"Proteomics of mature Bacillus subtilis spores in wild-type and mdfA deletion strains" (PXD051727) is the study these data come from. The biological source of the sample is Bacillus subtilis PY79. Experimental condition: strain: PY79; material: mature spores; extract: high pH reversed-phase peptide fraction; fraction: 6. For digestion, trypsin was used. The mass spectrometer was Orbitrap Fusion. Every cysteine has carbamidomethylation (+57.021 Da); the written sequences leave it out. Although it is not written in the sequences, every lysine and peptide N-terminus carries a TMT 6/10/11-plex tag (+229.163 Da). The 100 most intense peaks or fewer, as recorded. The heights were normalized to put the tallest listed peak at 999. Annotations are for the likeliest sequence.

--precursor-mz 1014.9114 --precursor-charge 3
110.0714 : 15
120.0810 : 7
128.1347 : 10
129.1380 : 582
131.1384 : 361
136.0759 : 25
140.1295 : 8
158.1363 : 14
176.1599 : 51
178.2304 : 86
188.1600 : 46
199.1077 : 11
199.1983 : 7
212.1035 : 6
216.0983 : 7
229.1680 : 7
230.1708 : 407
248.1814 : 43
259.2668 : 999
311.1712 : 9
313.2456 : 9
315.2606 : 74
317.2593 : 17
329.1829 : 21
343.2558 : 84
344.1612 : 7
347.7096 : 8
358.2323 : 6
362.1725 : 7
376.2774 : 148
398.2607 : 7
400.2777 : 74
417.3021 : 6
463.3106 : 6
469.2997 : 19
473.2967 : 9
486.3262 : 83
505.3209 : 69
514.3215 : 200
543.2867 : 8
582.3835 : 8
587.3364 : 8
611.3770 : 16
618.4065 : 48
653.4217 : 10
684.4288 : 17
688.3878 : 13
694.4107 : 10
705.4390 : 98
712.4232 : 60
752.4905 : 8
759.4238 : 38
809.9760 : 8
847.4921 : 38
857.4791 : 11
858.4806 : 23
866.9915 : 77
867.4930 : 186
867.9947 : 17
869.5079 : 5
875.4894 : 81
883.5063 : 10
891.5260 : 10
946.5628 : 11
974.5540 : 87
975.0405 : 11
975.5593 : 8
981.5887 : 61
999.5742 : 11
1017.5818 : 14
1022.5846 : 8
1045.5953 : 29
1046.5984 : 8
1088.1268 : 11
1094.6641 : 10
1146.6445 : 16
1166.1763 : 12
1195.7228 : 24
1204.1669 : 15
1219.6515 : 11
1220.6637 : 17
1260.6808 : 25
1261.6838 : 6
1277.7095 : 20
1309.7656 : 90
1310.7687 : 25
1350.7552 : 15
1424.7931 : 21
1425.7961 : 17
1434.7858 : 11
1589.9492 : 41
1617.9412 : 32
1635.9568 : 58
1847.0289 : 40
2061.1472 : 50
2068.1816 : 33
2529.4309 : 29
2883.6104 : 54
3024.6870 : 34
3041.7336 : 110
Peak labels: 128.1347 = tag reporter; 129.1380 = tag reporter; 131.1384 = tag reporter; 136.0759 = Y immonium; 199.1077 = internal PT; 212.1035 = internal NP; 216.0983 = internal TN; 230.1708 = tag ion; 311.1712 = internal NTI-H2O; 315.2606 = a1; 329.1829 = internal NTI; 343.2558 = b1; 344.1612 = internal PTY-H2O; 362.1725 = internal PTY; 376.2774 = y1; 400.2777 = b2; 473.2967 = internal KN(+0.98); 486.3262 = a3; 505.3209 = y2; 514.3215 = b3; 587.3364 = internal NKN(+0.98); 611.3770 = b4; 618.4065 = y3; 684.4288 = a5; 688.3878 = internal TNKN(+0.98); 694.4107 = b5-H2O; 705.4390 = y4; 712.4232 = b5; 847.4921 = a6; 857.4791 = b6-H2O; 858.4806 = b12-NH3^2; 866.9915 = b12^2; 867.4930 = b12^2 M+1; 867.9947 = b12^2 M+2; 875.4894 = b6; 891.5260 = y11^2; 946.5628 = a7; 974.5540 = b7; 975.5593 = b7 M+1; 981.5887 = y6; 1045.5953 = b8; 1046.5984 = b8 M+1; 1094.6641 = y7; 1146.6445 = b9; 1195.7228 = y8; 1204.1669 = b18-NH3^2; 1260.6808 = b10; 1261.6838 = b10 M+1; 1309.7656 = y9; 1310.7687 = y9 M+1; 1424.7931 = y10; 1425.7961 = y10 M+1; 1589.9492 = a11; 1617.9412 = b11; 1847.0289 = b13; 2061.1472 = b15; 2068.1816 = y14; 3041.7336 = precursor
Best match: LGNPTYVATNKN(+0.98)NTILYSIEK as its M+1 isotope (90%)
PTMs: deamidation on N12
Chemical formula: C129[13C]12H228N29[15N]3O41
Species: Bacillus subtilis
Precursor neutral mass: 3041.712 Da (M+1 peak)
Residues the ladder does not order: L16-Y17